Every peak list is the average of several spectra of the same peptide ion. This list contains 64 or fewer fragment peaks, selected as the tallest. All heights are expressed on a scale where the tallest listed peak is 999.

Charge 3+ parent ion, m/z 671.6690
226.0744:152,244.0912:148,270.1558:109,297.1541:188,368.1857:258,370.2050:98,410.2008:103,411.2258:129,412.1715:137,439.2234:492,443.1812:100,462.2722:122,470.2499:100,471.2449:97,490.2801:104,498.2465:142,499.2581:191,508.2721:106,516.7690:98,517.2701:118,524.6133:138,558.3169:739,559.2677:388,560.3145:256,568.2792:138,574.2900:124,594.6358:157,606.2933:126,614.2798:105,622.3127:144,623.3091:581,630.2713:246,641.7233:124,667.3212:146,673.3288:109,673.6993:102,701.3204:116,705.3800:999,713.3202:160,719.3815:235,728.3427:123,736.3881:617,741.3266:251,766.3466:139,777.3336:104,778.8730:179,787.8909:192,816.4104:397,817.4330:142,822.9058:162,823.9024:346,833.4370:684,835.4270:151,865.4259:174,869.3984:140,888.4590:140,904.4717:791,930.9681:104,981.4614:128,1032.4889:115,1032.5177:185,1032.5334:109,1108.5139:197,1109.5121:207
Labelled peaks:
y6: 558.3169
y7 +F: 705.3800
y8 +Q: 833.4370
y9 +A: 904.4717
y10^2 +Q[+0.9840]: 517.2701
y15^2: 787.8909
b4: 297.1541
b5 +A: 368.1857
b6 +A: 439.2234
b8 +PS: 623.3091
b9 +I: 736.3881
b10 +E: 865.4259
b12 +DQ[+0.9840]: 1109.5121
y8-17: 816.4104
y15-18^2: 778.8730
a6: 411.2258
First choice: GPAAAAPSIEDQ[+0.9840]AQFPSLGGK [99%]
Modifications: deamidation on Q12
Explained intensity: 49%
Order not shown by the fragments: G1-A4, P7-S8, P16-K21

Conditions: The origin of the sample is Zea mays. Fragmentation type: CID.